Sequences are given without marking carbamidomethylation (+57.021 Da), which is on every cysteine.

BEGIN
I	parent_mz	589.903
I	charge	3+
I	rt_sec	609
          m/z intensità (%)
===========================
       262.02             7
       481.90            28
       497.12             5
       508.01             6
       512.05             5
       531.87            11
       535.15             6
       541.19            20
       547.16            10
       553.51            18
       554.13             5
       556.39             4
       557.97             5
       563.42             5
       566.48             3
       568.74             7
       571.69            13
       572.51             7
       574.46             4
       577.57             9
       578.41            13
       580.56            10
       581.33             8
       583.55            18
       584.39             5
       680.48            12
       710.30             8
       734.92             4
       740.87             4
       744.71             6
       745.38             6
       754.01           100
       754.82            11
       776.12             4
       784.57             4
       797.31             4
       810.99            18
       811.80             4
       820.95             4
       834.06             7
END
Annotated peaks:
710.30 → y_14^2
754.01 → y_15^2 +S
834.06 → y_16^2 +C
262.02 → b_2 +TC
810.99 → b_16^2
541.19 → b_16^3
680.48 → b_13-H2O^2
Top candidate: TCSSM(ox)TSHGSSHTSGVE
Certainty: highly likely
Next best: none in contention
Modifications: oxidation on M5
Neutral mass: 1766.687 Da
Residues the ladder does not order: S4-V16

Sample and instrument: Experimental condition: run type: standard; material: synthetic tryptic peptide pool. Instrument: Orbitrap Fusion ETD, CID. MS2 resolution: low (0.5 m/z tolerance). The peptides are synthetic standards.